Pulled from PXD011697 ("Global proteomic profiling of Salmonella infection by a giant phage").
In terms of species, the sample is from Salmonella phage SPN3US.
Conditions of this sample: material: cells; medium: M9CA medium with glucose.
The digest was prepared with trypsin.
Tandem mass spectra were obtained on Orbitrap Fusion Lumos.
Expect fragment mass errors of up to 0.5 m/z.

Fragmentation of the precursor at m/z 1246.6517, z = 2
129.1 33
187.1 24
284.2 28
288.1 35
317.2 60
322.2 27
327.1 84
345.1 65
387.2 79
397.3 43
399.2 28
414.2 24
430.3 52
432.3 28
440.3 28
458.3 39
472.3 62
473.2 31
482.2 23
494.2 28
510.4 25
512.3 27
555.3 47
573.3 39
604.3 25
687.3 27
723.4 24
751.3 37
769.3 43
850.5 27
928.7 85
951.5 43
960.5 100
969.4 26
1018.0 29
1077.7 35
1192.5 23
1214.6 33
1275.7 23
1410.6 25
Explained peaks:
y3 317.2
y4 432.3
y6 604.3
y7 751.3
y8 850.5
y10 1077.7
y11 1192.5
y13 1410.6
y18++ 960.5
y19++ 1018.0
b2 187.1
b3 288.1
b4 345.1
b5 458.3
b6 573.3
b8 769.3
b10 969.4
y1-H2O 129.1
y4-H2O 414.2
b4-H2O 327.1
b5-H2O 440.3
b6-H2O 555.3
b10-H2O 951.5
First choice: DATGIDPVSLIAFDKVVM[Oxidation]TADAVK [confident]
Monoisotopic mass: 2491.2880 Da | Bonds covered: 15 of 23 | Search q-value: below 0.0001 | Precursor neutral mass: 2491.289 Da